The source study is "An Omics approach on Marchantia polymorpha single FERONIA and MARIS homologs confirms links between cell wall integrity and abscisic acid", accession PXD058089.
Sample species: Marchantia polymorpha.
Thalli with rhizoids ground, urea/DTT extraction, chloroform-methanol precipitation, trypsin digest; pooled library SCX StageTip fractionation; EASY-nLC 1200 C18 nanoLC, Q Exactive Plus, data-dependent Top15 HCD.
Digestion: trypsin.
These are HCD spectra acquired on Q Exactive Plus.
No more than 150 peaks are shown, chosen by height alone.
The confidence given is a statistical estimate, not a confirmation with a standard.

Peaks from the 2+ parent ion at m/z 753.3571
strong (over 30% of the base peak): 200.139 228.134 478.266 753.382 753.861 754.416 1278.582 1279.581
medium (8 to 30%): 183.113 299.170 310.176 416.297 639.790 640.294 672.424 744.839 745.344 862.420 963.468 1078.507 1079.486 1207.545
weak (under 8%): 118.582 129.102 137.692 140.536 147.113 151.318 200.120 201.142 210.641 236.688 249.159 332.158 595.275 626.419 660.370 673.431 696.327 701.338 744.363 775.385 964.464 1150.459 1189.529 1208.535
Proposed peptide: NIAEDTSDEDLRK
Assignment confidence: 99%
Theoretical neutral mass: 1504.7005 Da
Mass error: -0.6 ppm
Cleavages seen: 10 of 12
Measured neutral mass: 1504.700 Da
Stretches of unproven order: E9-D10, L11-R12
Identified fragments: 129.102 [y1-H2O] | 147.113 [y1] | 200.139 [a2] | 201.142 [a2+i] | 228.134 [b2] | 299.170 [b3] | 416.297 [y3] | 595.275 [y10-H2O(2+)] | 639.790 [y11(2+)] | 640.294 [y11(2+)+i] | 660.370 [y5] | 696.327 [y12(2+)] | 744.363 [precursor-H2O(2+)] | 744.839 [precursor-NH3(2+)] | 745.344 [precursor-NH3(2+)+i] | 775.385 [y6] | 862.420 [y7] | 963.468 [y8] | 964.464 [y8+i] | 1078.507 [y9] | 1189.529 [y10-H2O] | 1207.545 [y10] | 1278.582 [y11] | 1279.581 [y11+i]